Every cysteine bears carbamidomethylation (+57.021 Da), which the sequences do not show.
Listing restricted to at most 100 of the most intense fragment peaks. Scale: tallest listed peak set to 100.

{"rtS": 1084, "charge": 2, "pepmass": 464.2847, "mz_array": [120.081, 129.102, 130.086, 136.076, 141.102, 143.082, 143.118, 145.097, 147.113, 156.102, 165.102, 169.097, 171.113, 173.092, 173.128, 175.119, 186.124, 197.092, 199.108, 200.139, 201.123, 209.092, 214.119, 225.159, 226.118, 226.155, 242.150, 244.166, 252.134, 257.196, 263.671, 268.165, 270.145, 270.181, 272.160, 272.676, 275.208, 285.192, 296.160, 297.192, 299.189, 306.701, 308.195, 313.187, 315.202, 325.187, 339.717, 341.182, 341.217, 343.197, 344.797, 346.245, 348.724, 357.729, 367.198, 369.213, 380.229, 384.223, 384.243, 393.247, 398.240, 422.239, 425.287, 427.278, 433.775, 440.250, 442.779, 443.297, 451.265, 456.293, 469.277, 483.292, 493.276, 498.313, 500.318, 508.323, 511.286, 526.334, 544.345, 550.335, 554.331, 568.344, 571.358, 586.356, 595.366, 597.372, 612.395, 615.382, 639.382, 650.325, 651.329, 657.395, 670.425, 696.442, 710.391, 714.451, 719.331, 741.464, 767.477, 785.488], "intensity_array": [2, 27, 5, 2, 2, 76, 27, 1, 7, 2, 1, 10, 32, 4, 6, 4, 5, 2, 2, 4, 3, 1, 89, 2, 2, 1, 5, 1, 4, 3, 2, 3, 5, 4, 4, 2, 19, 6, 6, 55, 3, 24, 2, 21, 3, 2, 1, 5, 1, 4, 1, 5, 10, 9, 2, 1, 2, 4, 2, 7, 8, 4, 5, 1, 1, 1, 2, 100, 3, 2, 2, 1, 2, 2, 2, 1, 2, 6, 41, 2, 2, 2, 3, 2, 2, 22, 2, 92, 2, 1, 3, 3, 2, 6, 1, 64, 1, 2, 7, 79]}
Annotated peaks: 129.102 [y1-H2O+] | 130.086 [y1-NH3+] | 141.102 [internal PA-CO] | 143.082 [b1+] | 143.118 [internal AV-CO] | 145.097 [internal AT-CO] | 147.113 [y1+] | 169.097 [internal PA] | 171.113 [internal AV] | 173.092 [internal AT] | 186.124 [a2+] | 199.108 [internal TP] | 200.139 [internal AK] | 214.119 [b2+] | 242.150 [internal AVA] | 252.134 [internal ATP-H2O] | 257.196 [y2-H2O+] | 263.671 [y5-H2O++] | 270.145 [internal ATP] | 272.160 [internal VAT] | 272.676 [y5++] | 275.208 [y2+] | 285.192 [a3+] | 297.192 [internal PAK] | 299.189 [y6-H2O++] | 308.195 [y6++] | 313.187 [b3+] | 341.182 [internal ATPA] | 343.197 [internal AVAT] | 346.245 [y3+] | 348.724 [y7-H2O++] | 357.729 [y7++] | 369.213 [internal VATP] | 384.223 [b4+] | 384.243 [y8-H2O++] | 393.247 [y8++] | 398.240 [internal TPAK] | 425.287 [y4-H2O+] | 443.297 [y4+] | 526.334 [y5-H2O+] | 544.345 [y5+] | 597.372 [y6-H2O+] | 615.382 [y6+] | 696.442 [y7-H2O+] | 714.451 [y7+] | 767.477 [y8-H2O+] | 785.488 [y8+]
Sequences that fit:
1) [+43.0058]-VAVATPAKK (confidence 99%)
PTMs: carbamylation on the N-terminus
Calculated mass: 926.5549 Da
Share of listed intensity explained: 87%
From protein: Nucleolin (NCL, P19338)
Protein positions: 72-80
Organism: Homo sapiens
Order taken from the database: none

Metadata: This one is from Homo sapiens. Sample details: clinical group: histologically normal; time: adult; material: CD4+ T cells; extract: basic reversed-phase peptide fractionation; method: basic reversed-phase fractionation, LTQ Orbitrap Elite; fraction: 20. The enzyme used for digestion was trypsin. Fragmentation | HCD.